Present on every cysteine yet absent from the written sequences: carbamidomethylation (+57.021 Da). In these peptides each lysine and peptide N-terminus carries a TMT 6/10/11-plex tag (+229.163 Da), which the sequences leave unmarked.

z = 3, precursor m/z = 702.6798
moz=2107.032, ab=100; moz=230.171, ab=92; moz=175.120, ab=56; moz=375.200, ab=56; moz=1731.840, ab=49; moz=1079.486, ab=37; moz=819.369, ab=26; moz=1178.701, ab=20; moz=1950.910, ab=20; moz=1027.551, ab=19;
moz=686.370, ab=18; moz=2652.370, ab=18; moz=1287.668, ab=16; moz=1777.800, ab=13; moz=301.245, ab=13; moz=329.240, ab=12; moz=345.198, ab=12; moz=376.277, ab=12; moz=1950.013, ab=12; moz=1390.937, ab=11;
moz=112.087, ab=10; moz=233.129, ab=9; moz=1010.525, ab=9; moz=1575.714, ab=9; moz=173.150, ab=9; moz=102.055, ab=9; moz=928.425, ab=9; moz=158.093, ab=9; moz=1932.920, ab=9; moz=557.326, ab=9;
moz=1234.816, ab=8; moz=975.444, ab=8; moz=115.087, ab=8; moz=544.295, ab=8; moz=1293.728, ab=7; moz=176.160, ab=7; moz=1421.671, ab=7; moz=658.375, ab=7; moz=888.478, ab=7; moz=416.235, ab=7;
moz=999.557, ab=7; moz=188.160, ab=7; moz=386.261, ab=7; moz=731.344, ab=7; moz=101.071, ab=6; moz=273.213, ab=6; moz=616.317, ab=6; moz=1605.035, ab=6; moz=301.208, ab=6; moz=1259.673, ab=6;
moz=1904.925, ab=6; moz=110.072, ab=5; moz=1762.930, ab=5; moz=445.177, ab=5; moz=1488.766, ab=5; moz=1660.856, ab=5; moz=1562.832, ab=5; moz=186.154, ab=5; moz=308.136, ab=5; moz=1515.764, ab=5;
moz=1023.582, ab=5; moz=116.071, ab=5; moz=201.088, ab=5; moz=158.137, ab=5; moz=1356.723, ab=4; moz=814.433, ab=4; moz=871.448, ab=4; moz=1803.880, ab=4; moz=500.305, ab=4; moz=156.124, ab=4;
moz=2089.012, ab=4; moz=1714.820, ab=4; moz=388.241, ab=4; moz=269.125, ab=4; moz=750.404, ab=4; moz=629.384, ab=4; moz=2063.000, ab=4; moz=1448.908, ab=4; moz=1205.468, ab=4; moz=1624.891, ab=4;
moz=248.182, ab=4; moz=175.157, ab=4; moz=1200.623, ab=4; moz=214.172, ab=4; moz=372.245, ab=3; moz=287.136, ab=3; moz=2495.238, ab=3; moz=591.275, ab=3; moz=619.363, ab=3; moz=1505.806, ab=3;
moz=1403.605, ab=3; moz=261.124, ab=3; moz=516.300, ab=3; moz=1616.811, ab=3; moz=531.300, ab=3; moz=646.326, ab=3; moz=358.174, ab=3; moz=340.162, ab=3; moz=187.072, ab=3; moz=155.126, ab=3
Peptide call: VGNGEQGRPYPMTDAER
Match probability: 99%
Runners-up: nothing close
PTMs: only the fixed ones; Molecular formula: C85[13C]4H141N26[15N]O30S; Monoisotopic mass: 2105.0163 Da; Bonds covered: 13 of 16; Source protein: Polypeptide N-acetylgalactosaminyltransferase 10 (GALNT10, Q86SR1); Position in protein: 87-103; Organism: Homo sapiens; Order not shown by the fragments: P9-Y10, P11-M12, A15-E16
Peak assignments:
175.120: y1+ +R
375.200: y3+ +AE
591.275: y5+ +TD
819.369: y7+ +PM
1079.486: y9+ +PY
1777.800: y16+
329.240: b1+ +V
386.261: b2+ +G
500.305: b3+ +N
557.326: b4+ +G
686.370: b5+ +E
814.433: b6+ +Q
871.448: b7+ +G
1027.551: b8+ +R
1287.668: b10+ +PY
1515.764: b12+ +PM
1616.811: b13+ +T
1731.840: b14+ +D
158.093: y1-NH3+
287.136: y2-NH3+
358.174: y3-NH3+
1010.525: b8-NH3+
1714.820: b14-NH3+
301.245: a1+
658.375: a5+
999.557: a8+
1259.673: a10+
445.177: int(PMTD)
101.071: imm(Q)
102.055: imm(E)
112.087: imm(R-NH3)
230.171: whole tag

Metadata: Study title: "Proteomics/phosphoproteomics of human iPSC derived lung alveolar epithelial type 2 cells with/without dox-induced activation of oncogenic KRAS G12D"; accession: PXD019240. Species sampled: Homo sapiens. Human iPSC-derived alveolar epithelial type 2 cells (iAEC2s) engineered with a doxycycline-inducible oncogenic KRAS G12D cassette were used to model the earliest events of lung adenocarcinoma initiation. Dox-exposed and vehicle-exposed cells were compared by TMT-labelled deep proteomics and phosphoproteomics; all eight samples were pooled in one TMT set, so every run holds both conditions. Sample details: strain: iPSC line with NKX2-1 GFP and SFTPC tdTomato reporters; material: iPSC-derived alveolar epithelial type 2 cells; genotype: doxycycline-inducible KRAS G12D in AAVS1; extract: whole proteome; tmt mix: doxycycline vs vehicle. Proteolytic enzyme: trypsin. Instrument: Q Exactive HF-X. Fragments with a clear isotope pattern were recalculated as singly charged ions.